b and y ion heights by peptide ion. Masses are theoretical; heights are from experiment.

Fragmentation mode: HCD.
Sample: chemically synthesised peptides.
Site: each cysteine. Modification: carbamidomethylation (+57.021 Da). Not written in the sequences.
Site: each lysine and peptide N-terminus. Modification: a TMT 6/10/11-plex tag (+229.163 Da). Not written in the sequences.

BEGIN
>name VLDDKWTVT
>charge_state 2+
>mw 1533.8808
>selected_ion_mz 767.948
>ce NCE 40
329.239[989] [b1]
442.323[340] [b2]
515.321[360] [b5++]
557.350[789] [b3]
608.361[430] [b6++]
658.884[280] [b7++]
672.377[999] [b4]
708.419[160] [b8++]
863.519[260] [y5]
978.546[130] [y6]
1206.657[140] [y8]
END

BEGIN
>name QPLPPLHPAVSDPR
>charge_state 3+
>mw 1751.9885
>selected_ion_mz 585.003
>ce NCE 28
175.119[60] [y1]
272.172[999] [y2]
358.229[80] [b1]
371.198[20] [y7++]
506.811[100] [b7++]
555.337[20] [b8++]
568.366[100] [b3]
590.856[50] [b9++]
593.322[10] [y11++]
640.390[50] [b10++]
741.419[639] [b12++]
875.555[90] [b6]
1012.614[60] [b7]
END

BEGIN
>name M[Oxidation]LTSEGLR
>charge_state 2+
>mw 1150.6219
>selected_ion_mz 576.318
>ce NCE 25
175.119[709] [y1]
288.203[30] [y2]
345.224[999] [y3]
377.206[180] [b1]
474.267[30] [y4]
490.290[90] [b2]
561.299[340] [y5]
591.337[90] [b3]
662.347[130] [y6]
678.369[70] [b4]
775.431[270] [y7]
807.412[649] [b5]
864.433[280] [b6]
977.518[370] [b7]
END

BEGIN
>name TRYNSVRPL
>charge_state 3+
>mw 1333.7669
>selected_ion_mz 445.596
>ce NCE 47
132.102[40] [y1]
229.155[999] [y2]
244.163[260] [b2++]
325.695[30] [b3++]
331.218[370] [b1]
382.716[270] [b4++]
385.256[220] [y3]
426.232[270] [b5++]
475.766[70] [b6++]
484.324[100] [y4]
571.356[230] [y5]
650.382[50] [b3]
685.399[170] [y6]
848.462[140] [y7]
851.457[60] [b5]
END

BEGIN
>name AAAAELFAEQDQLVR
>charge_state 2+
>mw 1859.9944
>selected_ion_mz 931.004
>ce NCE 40
175.119[749] [y1]
274.187[110] [y2]
301.207[889] [b1]
372.244[779] [b2]
387.271[100] [y3]
443.282[609] [b3]
514.319[380] [b4]
515.330[999] [y4]
630.357[50] [y5]
643.361[689] [b5]
674.349[20] [y11++]
756.445[410] [b6]
758.416[130] [y6]
887.458[30] [y7]
903.514[170] [b7]
958.495[70] [y8]
974.551[90] [b8]
1103.593[60] [b9]
1105.564[80] [y9]
1218.648[80] [y10]
1346.679[20] [b11]
1347.690[30] [y11]
1418.727[20] [y12]
1489.765[10] [y13]
1560.802[10] [y14]
END

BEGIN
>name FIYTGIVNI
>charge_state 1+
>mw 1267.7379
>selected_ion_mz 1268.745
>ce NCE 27
246.145[10] [y2]
345.213[20] [y3]
377.239[190] [b1]
490.323[400] [b2]
616.366[20] [y6]
653.386[450] [b3]
754.434[420] [b4]
779.430[40] [y7]
811.455[390] [b5]
892.514[30] [y8]
924.539[999] [b6]
1023.608[879] [b7]
1137.651[330] [b8]
END

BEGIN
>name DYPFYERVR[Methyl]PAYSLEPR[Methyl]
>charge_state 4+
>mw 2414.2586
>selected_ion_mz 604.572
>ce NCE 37
189.135[240] [y1]
286.187[999] [y2]
345.197[190] [b1]
415.230[90] [y3]
457.933[80] [y11+++]
473.753[30] [y8++]
490.596[60] [b9+++]
500.948[20] [y12+++]
508.260[480] [b2]
528.314[110] [y4]
555.302[20] [y13+++]
558.812[40] [y9++]
600.798[70] [b7++]
605.313[719] [b3]
608.346[110] [y10++]
615.346[240] [y5]
629.991[90] [b13+++]
636.676[50] [y15+++]
650.332[40] [b8++]
667.686[90] [b14+++]
691.030[320] [y16+++]
710.700[679] [b15+++]
743.051[40] [b16+++]
752.382[170] [b4]
778.409[90] [y6]
915.445[30] [b5]
946.499[80] [y8]
1044.488[40] [b6]
END